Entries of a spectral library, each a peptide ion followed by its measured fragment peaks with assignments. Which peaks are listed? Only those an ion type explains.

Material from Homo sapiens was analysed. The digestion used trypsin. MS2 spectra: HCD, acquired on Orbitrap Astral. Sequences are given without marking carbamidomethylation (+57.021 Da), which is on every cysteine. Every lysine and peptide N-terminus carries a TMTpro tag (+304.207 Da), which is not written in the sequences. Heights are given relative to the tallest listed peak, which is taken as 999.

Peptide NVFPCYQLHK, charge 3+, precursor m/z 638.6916
110.071   381 H immonium
120.080   408 F immonium
136.075   376 Y immonium
230.095   167 internal PC-CO
258.092   180 internal PC
294.691   395 y2^2
305.214   149 intact tag
351.235   96 y3^2
419.258   328 b1
421.153   100 internal PCY
451.320   590 y1
490.331   172 a2
518.328   614 b2
549.209   209 internal PCYQ
588.378   841 y2
625.333   95 y7^2
665.394   999 b3
683.456   64 y3-H2O
690.356   49 y8-NH3^2
701.458   351 y3
811.505   76 y4-H2O
922.472   197 b5
992.579   53 y5
1213.599   65 b7
1249.689   139 y7
Match confidence: confident, 98%

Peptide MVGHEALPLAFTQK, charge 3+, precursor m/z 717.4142
110.071   229 H immonium
120.080   54 F immonium
183.149   112 internal LP-CO
211.143   125 internal LP
282.181   77 internal ALP
305.214   53 intact tag
365.204   409 b4^2
429.724   699 b5^2
451.318   168 y1
456.235   57 b6-H2O^2
465.244   999 b6^2
521.787   129 b7^2
535.324   94 b2
562.349   60 y2-NH3
579.377   95 y2
592.343   235 b3
626.853   67 b9^2
680.423   190 y3
729.404   30 b4
809.479   44 y4-H2O
827.491   120 y4
841.949   30 b13-NH3^2
858.456   62 b5
929.489   68 b6
1014.563   57 a7
1042.559   136 b7
Match confidence: confident, 99%

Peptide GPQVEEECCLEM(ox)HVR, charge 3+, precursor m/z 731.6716
274.187   122 y2
362.237   999 b1
394.218   157 y3-NH3
472.209   282 y7-NH3^2
494.280   139 y4-CH4SO
587.345   535 b3
658.417   101 a4
686.420   519 b4
687.322   213 y5
800.408   119 y6
815.464   155 b5
1120.480   172 y8
1232.492   212 y9-NH3
1314.566   122 y10-CH4SO
1360.542   111 y10-H2O
Match confidence: confident, 99%

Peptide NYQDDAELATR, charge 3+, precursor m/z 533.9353
112.086   100 R-NH3 immonium
136.075   826 Y immonium
158.091   175 y1-NH3
175.119   207 y1
201.085   117 internal AE
231.060   147 internal DD
259.138   130 y2-NH3
276.166   190 y2
316.115   102 internal DAE
347.203   178 y3
419.254   999 b1
460.287   260 y4
554.330   170 a2
582.319   346 b2
589.327   261 y5
660.368   170 y6
710.373   235 b3
872.403   206 y8-H2O
890.420   272 y8
940.437   105 b5
Match confidence: confident, 99%

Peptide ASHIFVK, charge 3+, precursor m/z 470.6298
110.071   991 H immonium
120.080   128 F immonium
197.103   45 internal SH-CO
225.097   35 internal SH
233.165   89 internal IF-CO
261.158   69 internal IF
291.670   122 b3-H2O^2
300.673   999 b3^2
305.213   115 intact tag
348.215   29 b4-H2O^2
348.254   37 a1
357.215   181 b4^2
376.250   225 b1
430.752   40 b5^2
435.288   46 a2
445.273   154 b2-H2O
451.319   681 y1
463.284   882 b2
550.388   555 y2
572.345   252 a3
582.331   138 b3-H2O
600.341   788 b3
697.457   550 y3
713.427   30 b4
810.538   70 y4
860.495   28 b5
Match confidence: confident, 99%